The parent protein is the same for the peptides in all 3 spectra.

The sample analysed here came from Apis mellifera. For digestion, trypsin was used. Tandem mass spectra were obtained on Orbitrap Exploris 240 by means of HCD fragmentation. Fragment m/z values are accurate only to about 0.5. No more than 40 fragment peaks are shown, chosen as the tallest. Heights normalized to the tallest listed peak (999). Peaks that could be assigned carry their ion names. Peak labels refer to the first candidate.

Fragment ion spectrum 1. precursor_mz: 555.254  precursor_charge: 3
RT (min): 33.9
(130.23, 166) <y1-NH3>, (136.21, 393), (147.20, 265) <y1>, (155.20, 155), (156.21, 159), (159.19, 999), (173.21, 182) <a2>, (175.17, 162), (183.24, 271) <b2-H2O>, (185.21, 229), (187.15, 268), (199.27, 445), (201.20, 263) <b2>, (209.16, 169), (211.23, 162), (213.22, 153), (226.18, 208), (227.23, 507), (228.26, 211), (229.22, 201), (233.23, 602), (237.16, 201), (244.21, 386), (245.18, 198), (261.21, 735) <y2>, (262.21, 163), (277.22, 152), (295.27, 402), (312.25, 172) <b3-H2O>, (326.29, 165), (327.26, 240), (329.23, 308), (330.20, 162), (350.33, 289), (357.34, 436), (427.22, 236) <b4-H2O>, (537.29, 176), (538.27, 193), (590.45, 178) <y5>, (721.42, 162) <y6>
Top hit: EAEDLANEAMESLNK
Estimated confidence: firm
Runners-up: -

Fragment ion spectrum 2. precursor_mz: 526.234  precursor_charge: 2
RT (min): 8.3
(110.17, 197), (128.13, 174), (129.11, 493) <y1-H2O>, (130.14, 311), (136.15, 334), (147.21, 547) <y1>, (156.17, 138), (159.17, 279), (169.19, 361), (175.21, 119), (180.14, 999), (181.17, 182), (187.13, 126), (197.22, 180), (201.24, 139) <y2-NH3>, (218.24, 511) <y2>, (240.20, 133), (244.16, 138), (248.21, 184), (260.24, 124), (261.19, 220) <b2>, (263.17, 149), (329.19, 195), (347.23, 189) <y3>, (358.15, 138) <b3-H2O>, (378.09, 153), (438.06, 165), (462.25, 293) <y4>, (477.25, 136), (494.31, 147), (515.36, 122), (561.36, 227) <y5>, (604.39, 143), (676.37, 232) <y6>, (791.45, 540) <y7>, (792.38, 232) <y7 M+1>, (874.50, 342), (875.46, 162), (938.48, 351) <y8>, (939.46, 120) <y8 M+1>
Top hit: IM[+15.9949]DDVDEAK
Estimated confidence: firm
Runners-up: -

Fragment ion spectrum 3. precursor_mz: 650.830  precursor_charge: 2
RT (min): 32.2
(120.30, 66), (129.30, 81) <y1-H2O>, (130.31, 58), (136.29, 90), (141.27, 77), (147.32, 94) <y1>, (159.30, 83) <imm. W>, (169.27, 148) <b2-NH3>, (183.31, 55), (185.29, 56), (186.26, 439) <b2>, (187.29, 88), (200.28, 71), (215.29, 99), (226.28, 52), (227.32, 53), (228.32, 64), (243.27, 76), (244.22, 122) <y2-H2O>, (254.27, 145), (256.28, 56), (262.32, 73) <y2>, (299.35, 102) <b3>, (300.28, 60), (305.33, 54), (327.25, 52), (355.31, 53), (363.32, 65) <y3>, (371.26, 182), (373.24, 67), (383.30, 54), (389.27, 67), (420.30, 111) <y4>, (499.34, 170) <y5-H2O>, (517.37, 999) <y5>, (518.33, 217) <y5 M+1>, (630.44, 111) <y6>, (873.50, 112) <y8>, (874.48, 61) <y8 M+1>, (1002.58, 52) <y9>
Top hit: ANLEGWIPGTDK
Estimated confidence: firm
Runners-up: -

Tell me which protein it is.
MICOS complex subunit MIC60 (408548, A0A7M7LQI1).

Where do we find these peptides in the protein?
ANLEGWIPGTDK (105-116), EAEDLANEAMESLNK (290-304), IMDDVDEAK (331-339).

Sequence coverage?
36/854 residues (4%).